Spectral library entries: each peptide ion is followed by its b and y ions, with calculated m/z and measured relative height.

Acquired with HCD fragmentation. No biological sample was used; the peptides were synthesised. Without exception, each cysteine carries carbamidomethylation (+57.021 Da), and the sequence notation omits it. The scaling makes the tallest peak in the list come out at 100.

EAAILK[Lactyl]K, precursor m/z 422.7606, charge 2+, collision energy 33
147.113 100 y1
201.087 23 b2
272.124 75 b3
347.229 84 y2
385.208 34 b4

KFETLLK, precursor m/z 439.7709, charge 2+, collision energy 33
147.113 100 y1
260.197 50 y2
276.171 5 b2
373.281 17 y3
405.213 4 b3
474.329 26 y4
506.261 7 b4
603.371 33 y5
619.345 17 b5
732.429 9 b6
750.440 86 y6

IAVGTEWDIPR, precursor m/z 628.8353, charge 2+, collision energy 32
175.119 54 y1
185.128 100 b2
272.172 74 y2
284.197 13 b3
343.685 8 y5^2
385.256 26 y3
500.283 20 y4
536.775 4 y9^2
571.309 6 b6
572.293 3 y10^2
686.362 42 y5
757.388 4 b7
815.405 24 y6
872.415 9 b8
916.452 24 y7
973.474 74 y8
985.499 1 b9
1072.542 47 y9
1143.579 12 y10

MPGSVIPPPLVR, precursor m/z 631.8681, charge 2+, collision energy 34
175.119 12 y1
229.101 2 b2
286.122 3 b3
339.719 3 y6^2
373.154 6 b4
472.222 7 b5
484.324 2 y4
581.377 6 y5
585.307 2 b6
678.430 100 y6
791.514 26 y7
890.582 9 y8
977.614 4 y9
1034.636 16 y10
1131.688 6 y11

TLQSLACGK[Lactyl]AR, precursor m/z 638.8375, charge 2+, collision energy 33
175.119 50 y1
215.139 78 b2
246.156 29 y2
343.198 42 b3
430.230 20 b4
446.272 10 y3
503.294 100 y4
551.782 65 b10^2

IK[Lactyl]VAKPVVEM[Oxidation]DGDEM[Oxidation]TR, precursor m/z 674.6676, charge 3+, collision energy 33
175.119 86 y1
212.105 10 y3^2
314.207 100 b2
413.276 24 b3
484.313 17 b4
552.245 18 y4
705.797 18 y12^2
724.293 48 y6
805.363 13 y14^2
808.529 15 b7
839.320 46 y7
854.898 18 y15^2
907.598 10 b8
986.355 15 y8
1115.398 17 y9
1214.466 12 y10
1410.588 31 y12

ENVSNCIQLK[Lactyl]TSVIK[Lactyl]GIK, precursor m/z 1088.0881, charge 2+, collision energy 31
147.113 18 y1
244.093 58 b2
260.197 1 y2
317.218 74 y3
343.161 16 b3
430.193 8 b4
517.334 39 y4
544.236 8 b5
629.808 3 b10^2
630.419 36 y5
679.916 5 y11^2
704.267 2 b6
729.487 21 y6
736.458 2 y12^2
816.519 30 y7
917.567 81 y8
1117.683 100 y9
1230.767 48 y10
1358.825 85 y11
1446.689 4 b12
1471.909 28 y12

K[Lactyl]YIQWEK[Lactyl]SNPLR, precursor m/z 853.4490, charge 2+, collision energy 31
175.119 100 y1
288.203 10 y2
364.187 30 b2
385.256 13 y3
458.248 1 y7^2
477.271 14 b3
499.299 12 y4
551.288 15 y8^2
560.787 2 b7^2
586.331 10 y5
605.329 8 b4
615.317 5 y9^2
753.391 3 y11^2
786.447 26 y6
791.409 9 b5
915.489 25 y7
1101.569 30 y8
1229.627 16 y9
1342.711 9 y10
1505.775 1 y11

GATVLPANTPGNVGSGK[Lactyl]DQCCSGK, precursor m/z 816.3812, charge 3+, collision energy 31
129.066 5 b2
147.113 48 y1
204.134 100 y2
230.114 61 b3
291.166 14 y3
329.182 54 b4
442.266 23 b5
610.356 4 b7
628.256 4 y11^2
734.811 3 y13^2
763.322 1 y14^2
811.849 1 y15^2
825.446 3 b9
854.313 9 y7
862.372 5 y16^2
1093.564 14 b12
1393.707 2 b16
1468.615 6 y13